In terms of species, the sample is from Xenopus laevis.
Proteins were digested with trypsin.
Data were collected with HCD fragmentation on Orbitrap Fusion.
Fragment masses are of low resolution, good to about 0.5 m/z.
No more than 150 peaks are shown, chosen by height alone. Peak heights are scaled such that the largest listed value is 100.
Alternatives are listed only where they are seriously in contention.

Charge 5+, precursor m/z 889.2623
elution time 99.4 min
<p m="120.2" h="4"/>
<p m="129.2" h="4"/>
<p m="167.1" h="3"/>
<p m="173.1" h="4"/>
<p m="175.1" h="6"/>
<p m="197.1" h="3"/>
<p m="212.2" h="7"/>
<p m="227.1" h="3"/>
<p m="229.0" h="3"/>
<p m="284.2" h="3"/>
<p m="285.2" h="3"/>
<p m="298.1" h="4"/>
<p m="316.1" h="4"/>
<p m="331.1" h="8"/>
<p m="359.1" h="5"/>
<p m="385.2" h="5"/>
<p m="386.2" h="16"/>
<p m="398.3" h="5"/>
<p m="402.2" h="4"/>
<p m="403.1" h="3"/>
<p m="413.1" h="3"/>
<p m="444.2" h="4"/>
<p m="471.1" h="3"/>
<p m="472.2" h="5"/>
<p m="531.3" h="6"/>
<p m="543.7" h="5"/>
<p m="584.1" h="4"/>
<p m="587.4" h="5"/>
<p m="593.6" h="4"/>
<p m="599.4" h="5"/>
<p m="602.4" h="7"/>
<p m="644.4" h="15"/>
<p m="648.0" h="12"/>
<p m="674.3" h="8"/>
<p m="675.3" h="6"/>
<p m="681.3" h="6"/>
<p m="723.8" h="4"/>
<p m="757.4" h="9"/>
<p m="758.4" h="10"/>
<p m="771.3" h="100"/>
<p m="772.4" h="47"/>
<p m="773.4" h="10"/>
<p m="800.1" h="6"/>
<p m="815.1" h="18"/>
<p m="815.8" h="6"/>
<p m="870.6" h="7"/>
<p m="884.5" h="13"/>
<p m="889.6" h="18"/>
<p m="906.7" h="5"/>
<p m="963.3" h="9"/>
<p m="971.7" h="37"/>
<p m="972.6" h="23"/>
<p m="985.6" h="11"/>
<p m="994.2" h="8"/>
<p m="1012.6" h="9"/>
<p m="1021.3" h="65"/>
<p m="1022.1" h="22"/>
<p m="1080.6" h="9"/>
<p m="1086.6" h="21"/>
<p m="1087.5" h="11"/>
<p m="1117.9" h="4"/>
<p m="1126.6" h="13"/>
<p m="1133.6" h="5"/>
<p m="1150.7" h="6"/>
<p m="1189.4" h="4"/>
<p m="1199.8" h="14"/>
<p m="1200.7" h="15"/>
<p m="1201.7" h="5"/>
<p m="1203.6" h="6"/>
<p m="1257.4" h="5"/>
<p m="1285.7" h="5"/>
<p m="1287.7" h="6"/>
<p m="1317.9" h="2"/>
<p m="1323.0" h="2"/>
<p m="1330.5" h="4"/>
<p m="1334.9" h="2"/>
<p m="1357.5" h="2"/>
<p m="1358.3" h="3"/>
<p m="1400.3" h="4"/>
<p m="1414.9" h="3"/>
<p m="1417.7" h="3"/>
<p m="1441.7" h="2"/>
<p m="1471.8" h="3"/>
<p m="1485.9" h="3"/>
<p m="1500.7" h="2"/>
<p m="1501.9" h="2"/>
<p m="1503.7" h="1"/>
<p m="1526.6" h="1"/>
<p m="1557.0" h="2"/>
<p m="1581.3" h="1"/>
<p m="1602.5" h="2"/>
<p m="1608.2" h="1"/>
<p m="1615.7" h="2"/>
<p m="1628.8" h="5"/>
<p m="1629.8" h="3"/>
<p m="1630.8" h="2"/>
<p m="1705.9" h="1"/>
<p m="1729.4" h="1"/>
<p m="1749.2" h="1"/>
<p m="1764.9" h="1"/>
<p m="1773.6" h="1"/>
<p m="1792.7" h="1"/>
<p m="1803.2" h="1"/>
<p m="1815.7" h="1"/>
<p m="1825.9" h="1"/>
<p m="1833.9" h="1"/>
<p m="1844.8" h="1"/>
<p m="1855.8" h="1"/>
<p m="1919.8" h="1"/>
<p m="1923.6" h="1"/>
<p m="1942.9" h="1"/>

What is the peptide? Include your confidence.
1) LYDRLFLHKTPEDPSEVPGGFLSDLNTNSLTTIPSALVER [near certain]

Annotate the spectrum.
120.2: immonium F, 175.1: y1, 331.1: b5(2+), 385.2: y3-H2O, 386.2: y7(2+) or y3-NH3, 531.3: b4-NH3, 543.7: y10(2+), 587.4: y5, 644.4: b10(2+) or b5-NH3, 674.3: y6, 757.4: b12(2+), 771.3: y7, 772.4: y7 isotope, 815.1: b13(2+), 884.5: y8, 971.7: b16(2+), 985.6: y9, 1021.3: b17(2+), 1086.6: y10, 1087.5: y10 isotope, 1126.6: b20(2+), 1199.8: y11, 1287.7: b10, 1501.9: y14

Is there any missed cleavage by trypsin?
2: after R4 and K9.

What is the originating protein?
Glutamine--tRNA ligase (XELAEV_18025932mg, A0A974HMJ7), residues 688 to 727.